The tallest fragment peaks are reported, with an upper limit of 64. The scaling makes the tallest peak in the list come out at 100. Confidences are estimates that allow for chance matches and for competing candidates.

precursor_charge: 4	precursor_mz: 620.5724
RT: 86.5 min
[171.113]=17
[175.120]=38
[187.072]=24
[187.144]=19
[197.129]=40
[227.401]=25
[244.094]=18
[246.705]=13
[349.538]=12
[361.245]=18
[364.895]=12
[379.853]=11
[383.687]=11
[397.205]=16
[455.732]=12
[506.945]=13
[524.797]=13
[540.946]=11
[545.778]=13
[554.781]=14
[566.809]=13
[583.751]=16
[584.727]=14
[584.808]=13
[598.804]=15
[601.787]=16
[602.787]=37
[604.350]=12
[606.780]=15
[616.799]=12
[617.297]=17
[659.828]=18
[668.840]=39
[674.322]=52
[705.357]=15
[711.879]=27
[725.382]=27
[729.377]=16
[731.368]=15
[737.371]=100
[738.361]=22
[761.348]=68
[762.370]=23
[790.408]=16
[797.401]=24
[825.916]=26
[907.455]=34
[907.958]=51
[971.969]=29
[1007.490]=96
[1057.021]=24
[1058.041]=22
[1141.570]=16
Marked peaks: 175.120 (y(1)); 617.297 (y(5)); 674.322 (y(6)); 761.348 (y(7)); 797.401 (y(14)^2); 825.916 (y(15)^2); 907.455 (y(16)^2); 971.969 (y(17)^2); 1007.490 (y(18)^2); 1057.021 (y(19)^2); 737.371 (y(20)^3); 244.094 (int GGE); 397.205 (int PVAE); 907.958 (y(16)^2 iso1)
Likeliest peptide: VGLPVAEYGHRLPSELSGGEQQR
P(correct): 0.99
Mods: none
Formula: C107H171N33O35
Precursor error: -0.4 ppm
Backbone bonds with an ion: 11 of 22
Organism: Streptococcus pneumoniae
Measured neutral mass: 2478.260 Da

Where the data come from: Sample source (organism): Streptococcus pneumoniae D39. Sample details: strain: D39; material: cell lysate; medium: C+Y medium; time: exponential phase (OD600 0.2); extract: GFP-Trap pull-down. Peptides were generated by digestion with trypsin. Instrument for these spectra: Orbitrap Exploris 480.